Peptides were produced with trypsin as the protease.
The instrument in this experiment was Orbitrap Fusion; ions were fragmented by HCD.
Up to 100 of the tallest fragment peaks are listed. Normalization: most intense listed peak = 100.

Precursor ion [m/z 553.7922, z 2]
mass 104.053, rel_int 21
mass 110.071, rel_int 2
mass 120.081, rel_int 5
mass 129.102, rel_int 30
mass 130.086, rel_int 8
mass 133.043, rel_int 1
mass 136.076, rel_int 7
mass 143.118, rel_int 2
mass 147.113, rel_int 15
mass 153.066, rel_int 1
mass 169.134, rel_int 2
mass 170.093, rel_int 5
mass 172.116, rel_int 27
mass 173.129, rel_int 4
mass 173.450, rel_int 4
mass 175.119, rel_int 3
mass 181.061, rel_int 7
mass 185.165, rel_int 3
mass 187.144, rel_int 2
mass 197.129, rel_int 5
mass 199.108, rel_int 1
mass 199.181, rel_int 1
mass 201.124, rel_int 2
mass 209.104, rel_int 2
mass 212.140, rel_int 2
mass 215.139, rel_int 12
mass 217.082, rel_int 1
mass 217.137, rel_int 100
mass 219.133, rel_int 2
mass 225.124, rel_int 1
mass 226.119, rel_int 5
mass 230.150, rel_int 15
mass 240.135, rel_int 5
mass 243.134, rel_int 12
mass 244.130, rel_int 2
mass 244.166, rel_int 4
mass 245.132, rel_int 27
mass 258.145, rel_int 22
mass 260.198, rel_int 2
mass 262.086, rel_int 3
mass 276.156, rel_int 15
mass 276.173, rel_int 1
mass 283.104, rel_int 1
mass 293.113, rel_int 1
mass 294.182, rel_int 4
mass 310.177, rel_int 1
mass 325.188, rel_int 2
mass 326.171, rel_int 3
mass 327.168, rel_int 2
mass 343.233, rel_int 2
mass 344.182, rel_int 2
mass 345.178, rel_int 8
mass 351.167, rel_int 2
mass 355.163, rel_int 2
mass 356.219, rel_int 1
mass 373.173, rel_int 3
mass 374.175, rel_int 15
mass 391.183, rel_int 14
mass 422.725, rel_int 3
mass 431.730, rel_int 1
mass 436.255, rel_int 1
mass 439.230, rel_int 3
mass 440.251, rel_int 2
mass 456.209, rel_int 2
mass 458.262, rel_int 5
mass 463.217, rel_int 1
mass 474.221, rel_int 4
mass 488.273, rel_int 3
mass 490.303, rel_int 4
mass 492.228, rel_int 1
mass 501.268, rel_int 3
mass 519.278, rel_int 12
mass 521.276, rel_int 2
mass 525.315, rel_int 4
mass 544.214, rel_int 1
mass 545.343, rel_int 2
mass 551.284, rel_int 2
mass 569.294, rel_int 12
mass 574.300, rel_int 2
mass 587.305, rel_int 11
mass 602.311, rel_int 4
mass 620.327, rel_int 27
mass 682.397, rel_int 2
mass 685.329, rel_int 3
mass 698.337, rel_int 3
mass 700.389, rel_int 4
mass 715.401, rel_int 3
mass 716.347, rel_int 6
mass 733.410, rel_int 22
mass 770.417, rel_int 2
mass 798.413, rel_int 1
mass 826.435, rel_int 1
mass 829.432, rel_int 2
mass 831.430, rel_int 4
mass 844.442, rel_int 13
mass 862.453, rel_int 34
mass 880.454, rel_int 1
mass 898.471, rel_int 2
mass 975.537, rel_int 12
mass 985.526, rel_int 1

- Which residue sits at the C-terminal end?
  That is lysine (K).

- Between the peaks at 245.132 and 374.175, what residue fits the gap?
  A gap of 129.043 fits glutamate (E), residue mass 129.043.

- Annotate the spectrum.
  147.113 y1+
276.156 y2+
391.183 y3+
519.278 y4+
620.327 y5+
733.410 y6+
862.453 y7+
431.730 y7++
975.537 y8+
488.273 y8++
245.132 b2+
374.175 b3+
831.430 b7+
129.102 y1-H2O+
130.086 y1-NH3+
258.145 y2-H2O+
373.173 y3-H2O+
501.268 y4-H2O+
602.311 y5-H2O+
715.401 y6-H2O+
844.442 y7-H2O+
422.725 y7-H2O++
217.137 a2+
187.144 internal IT-CO
197.129 internal IT-H2O
212.140 internal TK-H2O
215.139 internal IT
225.124 internal LE-H2O
230.150 internal TK
243.134 internal LE
244.130 internal KD
326.171 internal EIT-H2O
327.168 internal TKD-H2O
343.233 internal ITK
344.182 internal EIT
345.178 internal TKD
356.219 internal LEI
458.262 internal ITKD
474.221 internal TKDE
104.053 imm M

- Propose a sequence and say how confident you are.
  MLEITKDEK (99%)

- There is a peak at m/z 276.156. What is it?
  m/z 276.156 is y2+: the last 2 residues (EK), charge 1+.

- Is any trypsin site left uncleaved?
  The count is 1, after K6.

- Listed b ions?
  b2, b3 and b7.

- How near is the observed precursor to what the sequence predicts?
  Calc. m/z 553.7917, error +0.8 ppm.